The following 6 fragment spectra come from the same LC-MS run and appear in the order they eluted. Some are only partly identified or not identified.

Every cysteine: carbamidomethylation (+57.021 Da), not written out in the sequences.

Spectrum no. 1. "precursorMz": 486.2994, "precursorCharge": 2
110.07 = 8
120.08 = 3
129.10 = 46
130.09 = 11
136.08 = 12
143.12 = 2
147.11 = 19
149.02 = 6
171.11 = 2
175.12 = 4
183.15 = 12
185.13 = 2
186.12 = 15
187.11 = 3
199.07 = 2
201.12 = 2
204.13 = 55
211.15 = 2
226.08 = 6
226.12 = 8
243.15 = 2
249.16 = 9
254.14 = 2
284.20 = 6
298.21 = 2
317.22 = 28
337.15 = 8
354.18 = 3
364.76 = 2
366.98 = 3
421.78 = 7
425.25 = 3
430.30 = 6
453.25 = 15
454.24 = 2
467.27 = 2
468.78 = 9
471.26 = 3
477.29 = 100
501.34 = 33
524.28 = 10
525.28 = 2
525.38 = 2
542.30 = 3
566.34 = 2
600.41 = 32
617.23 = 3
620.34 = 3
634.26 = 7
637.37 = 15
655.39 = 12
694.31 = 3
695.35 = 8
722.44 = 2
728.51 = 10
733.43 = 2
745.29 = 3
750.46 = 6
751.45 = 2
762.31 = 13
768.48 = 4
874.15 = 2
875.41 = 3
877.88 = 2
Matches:
#1 ENKVAIIGK (0.99)
Ion assignments: y1-H2O (129.10) | y1-NH3 (130.09) | VA-CO internal (143.12) | y1 (147.11) | VA internal (171.11) | AI internal (185.13) | y2-H2O (186.12) | y2-NH3 (187.11) | y2 (204.13) | b2-H2O (226.08) | NK internal (243.15) | VAI internal (284.20) | AII internal (298.21) | y3 (317.22) | b3-H2O (354.18) | y7²⁺ (364.76) | y8²⁺ (421.78) | y4 (430.30) | b4-H2O (453.25) | b4 (471.26) | parent-H2O²⁺ (477.29) | y5 (501.34) | b5-H2O (524.28) | b5 (542.30) | y6 (600.41) | b6-H2O (637.37) | b6 (655.39) | y7 (728.51) | b7-H2O (750.46) | b7-NH3 (751.45)

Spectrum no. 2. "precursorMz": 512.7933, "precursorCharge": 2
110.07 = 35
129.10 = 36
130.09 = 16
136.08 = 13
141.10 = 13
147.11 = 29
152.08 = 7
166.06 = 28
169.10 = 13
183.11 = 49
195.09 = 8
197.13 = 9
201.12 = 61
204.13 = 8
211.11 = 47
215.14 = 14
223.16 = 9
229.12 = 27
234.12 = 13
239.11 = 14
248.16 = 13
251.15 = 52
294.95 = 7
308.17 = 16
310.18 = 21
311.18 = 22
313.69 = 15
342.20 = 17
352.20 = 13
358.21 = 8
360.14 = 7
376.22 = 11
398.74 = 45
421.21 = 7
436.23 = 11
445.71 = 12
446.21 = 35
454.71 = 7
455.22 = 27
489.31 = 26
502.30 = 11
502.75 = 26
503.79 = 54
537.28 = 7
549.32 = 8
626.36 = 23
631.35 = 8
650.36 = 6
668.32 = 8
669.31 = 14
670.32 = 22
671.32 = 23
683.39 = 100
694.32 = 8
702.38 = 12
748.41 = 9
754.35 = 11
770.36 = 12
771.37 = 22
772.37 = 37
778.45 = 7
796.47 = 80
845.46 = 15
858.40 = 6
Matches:
#1 (ac)-SVIGHLQTK (0.99)
Ion assignments: immonium H (110.07) | y1-H2O (129.10) | y1-NH3 (130.09) | y1 (147.11) | GH internal (195.09) | a2 (201.12) | b2-H2O (211.11) | HL-CO internal (223.16) | b2 (229.12) | y2 (248.16) | HL internal (251.15) | IGH internal (308.17) | y5²⁺ (313.69) | y6²⁺ (342.20) | y3-H2O (358.21) | y3 (376.22) | y7²⁺ (398.74) | GHLQ internal (436.23) | y4 (489.31) | parent-H2O²⁺ (503.79) | y5 (626.36) | b6-H2O (631.35) | y6 (683.39) | y7-H2O (778.45) | y7 (796.47)

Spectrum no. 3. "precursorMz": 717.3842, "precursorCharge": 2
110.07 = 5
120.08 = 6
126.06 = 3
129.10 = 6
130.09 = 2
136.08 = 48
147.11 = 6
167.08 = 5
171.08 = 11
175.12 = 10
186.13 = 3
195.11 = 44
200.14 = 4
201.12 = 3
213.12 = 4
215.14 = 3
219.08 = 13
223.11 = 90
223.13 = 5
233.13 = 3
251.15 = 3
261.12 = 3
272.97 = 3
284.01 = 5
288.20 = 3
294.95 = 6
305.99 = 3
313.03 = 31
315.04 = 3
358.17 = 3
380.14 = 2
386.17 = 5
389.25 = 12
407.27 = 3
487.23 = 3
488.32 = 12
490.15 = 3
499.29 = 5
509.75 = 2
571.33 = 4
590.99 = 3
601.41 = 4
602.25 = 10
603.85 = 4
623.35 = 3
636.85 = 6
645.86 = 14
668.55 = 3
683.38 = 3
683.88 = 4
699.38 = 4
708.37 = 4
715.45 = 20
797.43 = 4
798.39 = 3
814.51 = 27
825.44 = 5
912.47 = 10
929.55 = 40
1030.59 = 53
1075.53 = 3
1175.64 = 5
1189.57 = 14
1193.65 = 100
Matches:
#1 (ac)-TPYTDVNIVTIR (0.99)
Ion assignments: immonium Y (136.08) | y1 (175.12) | VT internal (201.12) | a2 (213.12) | TI internal (215.14) | b2-H2O (223.11) | PY-CO internal (233.13) | PY internal (261.12) | y2 (288.20) | YTD internal (380.14) | b3-H2O (386.17) | y3 (389.25) | y4 (488.32) | y5 (601.41) | b5-H2O (602.25) | y11-H2O²⁺ (636.85) | y11²⁺ (645.86) | parent-H2O²⁺ (708.37) | y6 (715.45) | y7 (814.51) | y8 (929.55) | y9 (1030.59) | y10-H2O (1175.64) | y10 (1193.65)

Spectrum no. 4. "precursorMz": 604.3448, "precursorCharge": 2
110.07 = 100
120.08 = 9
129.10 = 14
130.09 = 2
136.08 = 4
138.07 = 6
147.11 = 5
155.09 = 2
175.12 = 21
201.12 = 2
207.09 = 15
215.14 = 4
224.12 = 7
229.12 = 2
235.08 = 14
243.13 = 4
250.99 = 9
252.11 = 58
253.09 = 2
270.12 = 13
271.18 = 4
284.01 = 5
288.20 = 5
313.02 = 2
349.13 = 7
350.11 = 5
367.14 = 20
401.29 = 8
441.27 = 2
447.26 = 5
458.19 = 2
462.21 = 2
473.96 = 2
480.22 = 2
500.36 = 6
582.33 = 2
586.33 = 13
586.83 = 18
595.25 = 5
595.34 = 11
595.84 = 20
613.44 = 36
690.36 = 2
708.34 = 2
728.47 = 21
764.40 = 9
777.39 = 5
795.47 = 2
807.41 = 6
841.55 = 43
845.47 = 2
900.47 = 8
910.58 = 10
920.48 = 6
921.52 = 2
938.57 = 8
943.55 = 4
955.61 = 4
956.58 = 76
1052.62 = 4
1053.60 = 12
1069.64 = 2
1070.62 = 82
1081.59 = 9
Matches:
#1 HNN(deam)LDLVIIR (0.99)
Ion assignments: immonium H (110.07) | y1 (175.12) | N(deam)L-CO internal (201.12) | a2 (224.12) | N(deam)L internal (229.12) | b2-NH3 (235.08) | b2 (252.11) | y2-NH3 (271.18) | y2 (288.20) | b3-H2O (349.13) | b3-NH3 (350.11) | b3 (367.14) | y3 (401.29) | LDLV internal (441.27) | b4-H2O (462.21) | b4 (480.22) | y4 (500.36) | b5 (595.25) | parent-H2O²⁺ (595.34) | parent-NH3²⁺ (595.84) | y5 (613.44) | b6 (708.34) | y6 (728.47) | b7 (807.41) | y7 (841.55) | b8 (920.48) | y8-H2O (938.57) | y8 (956.58) | y9-H2O (1052.62) | y9-NH3 (1053.60) | y9 (1070.62)

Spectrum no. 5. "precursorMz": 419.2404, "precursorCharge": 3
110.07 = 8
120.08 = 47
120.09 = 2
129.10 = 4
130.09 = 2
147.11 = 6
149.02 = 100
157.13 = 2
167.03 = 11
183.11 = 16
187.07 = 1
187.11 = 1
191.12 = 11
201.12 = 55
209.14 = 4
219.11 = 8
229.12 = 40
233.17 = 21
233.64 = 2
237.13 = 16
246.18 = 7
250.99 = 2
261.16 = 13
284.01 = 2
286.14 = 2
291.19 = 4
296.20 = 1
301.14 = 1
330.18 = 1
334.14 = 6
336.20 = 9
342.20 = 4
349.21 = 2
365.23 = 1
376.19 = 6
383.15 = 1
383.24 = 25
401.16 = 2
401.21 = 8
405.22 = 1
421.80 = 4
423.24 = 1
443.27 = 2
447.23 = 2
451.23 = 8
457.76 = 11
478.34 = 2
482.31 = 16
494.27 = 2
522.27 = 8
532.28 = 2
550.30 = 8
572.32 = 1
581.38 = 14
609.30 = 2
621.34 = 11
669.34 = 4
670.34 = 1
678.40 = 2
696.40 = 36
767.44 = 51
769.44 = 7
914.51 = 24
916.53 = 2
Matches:
#1 LDLFAN(deam)VVHVK (0.99)
Ion assignments: immonium H (110.07) | immonium F (120.08) | y1-H2O (129.10) | y1-NH3 (130.09) | y1 (147.11) | AN(deam) internal (187.07) | FA-CO internal (191.12) | a2 (201.12) | VH-CO internal (209.14) | FA internal (219.11) | b2 (229.12) | LF-CO internal (233.17) | VH internal (237.13) | y2 (246.18) | LF internal (261.16) | AN(deam)V internal (286.14) | y5²⁺ (291.19) | FAN(deam) internal (334.14) | VVH internal (336.20) | b3 (342.20) | y3-H2O (365.23) | DLF internal (376.19) | y3 (383.24) | N(deam)VVH internal (451.23) | y8²⁺ (457.76) | y4 (482.31) | y5 (581.38) | y6 (696.40) | y7 (767.44) | y8 (914.51)

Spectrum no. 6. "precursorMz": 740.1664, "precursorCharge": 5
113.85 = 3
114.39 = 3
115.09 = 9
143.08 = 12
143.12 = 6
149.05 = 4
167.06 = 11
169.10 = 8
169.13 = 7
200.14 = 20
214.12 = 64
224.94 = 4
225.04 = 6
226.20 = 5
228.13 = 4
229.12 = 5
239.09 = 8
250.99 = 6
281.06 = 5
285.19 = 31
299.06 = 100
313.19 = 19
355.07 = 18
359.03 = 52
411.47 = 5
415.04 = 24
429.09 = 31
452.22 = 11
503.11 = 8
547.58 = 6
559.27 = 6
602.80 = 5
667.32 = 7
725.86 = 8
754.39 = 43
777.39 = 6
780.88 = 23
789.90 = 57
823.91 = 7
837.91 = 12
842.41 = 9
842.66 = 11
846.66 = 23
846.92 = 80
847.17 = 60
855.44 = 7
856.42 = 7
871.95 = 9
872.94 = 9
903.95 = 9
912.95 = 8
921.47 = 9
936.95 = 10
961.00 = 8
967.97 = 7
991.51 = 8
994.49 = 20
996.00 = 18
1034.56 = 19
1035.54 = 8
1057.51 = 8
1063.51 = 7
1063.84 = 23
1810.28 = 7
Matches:
#1 AAAVPVEFQEHHLSEVQN(deam)MASEEKLEQVLSSMK (0.70)
#2 AAAVPVEFQEHHLSEVQNMASEEKLEQVLSSMK picked at isotope +1 (0.10)
#3 other (0.20)
Ion assignments for the first candidate: a2 (115.09) | b2 (143.08) | b3 (214.12) | a4 (285.19) | b4 (313.19) | y4 (452.22) | y13²⁺ (754.39) | y14²⁺ (789.90) | y15-NH3²⁺ (846.92) | y15²⁺ (855.44) | b16²⁺ (872.94) | y16²⁺ (912.95) | y8 (921.47) | b17²⁺ (936.95) | y17-H2O²⁺ (967.97) | b18²⁺ (994.49) | y9 (1034.56) | y27³⁺ (1063.51) | y27³⁺ 13C (1063.84)

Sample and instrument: Biological source: Homo sapiens. Cleaved with trypsin. MS/MS fragmentation: HCD.